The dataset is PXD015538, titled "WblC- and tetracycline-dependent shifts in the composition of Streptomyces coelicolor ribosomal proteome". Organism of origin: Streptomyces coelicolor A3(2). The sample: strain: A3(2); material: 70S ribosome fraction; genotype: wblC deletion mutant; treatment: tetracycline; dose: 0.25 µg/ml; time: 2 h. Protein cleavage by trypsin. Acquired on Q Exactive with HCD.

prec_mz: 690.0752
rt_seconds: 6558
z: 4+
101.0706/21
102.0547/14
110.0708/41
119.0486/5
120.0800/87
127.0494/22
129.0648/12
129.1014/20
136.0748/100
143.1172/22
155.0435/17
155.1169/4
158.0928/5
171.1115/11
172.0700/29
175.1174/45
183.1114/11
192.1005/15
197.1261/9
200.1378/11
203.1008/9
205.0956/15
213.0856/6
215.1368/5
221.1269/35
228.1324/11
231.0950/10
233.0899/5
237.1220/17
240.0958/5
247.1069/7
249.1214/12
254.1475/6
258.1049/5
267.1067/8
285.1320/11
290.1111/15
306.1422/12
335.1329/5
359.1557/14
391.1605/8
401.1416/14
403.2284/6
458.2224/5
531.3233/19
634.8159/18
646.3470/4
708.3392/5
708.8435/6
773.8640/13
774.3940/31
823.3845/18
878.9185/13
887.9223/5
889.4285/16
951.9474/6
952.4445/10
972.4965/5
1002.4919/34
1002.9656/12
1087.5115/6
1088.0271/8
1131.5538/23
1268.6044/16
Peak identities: 175.12 is y1, 403.23 is y3, 531.32 is y4, 646.35 is y5, 774.39 is y6, 889.43 is y7, 1131.55 is y9, 1268.60 is y10, 634.82 is y10^2, 708.34 is y11^2, 773.86 is y12^2, 887.92 is y14^2, 952.44 is y15^2, 1002.97 is y16^2, 1088.03 is y18^2, 172.07 is b2, 335.13 is b3, 823.38 is b21^3, 158.09 is y1-NH3, 878.92 is y14-H2O^2, 155.04 is b2-NH3, 143.12 is internal-GL-CO, 171.11 is internal-GL, 197.13 is internal-LT-H2O, 203.10 is internal-TE-CO, 205.10 is internal-FG, 213.09 is internal-TE-H2O, 215.14 is internal-LT, 221.13 is internal-TF-CO, 231.10 is internal-TE, 249.12 is internal-TF, 267.11 is internal-HE, 285.13 is internal-FH, 306.14 is internal-TFG, 101.07 is imm(Q), 102.05 is imm(E), 110.07 is imm(H), 120.08 is imm(F), 136.07 is imm(Y), 708.84 is y11^2+i
Leading candidate: GNYTFGLTEQ(+0.98)VMFHEIDQDKIDR - 0.75 or GNYTFGLTEQVMFHEIDQDKIDR picked at isotope +1 - 0.25
Either deamidation, or the instrument picked a heavier isotope.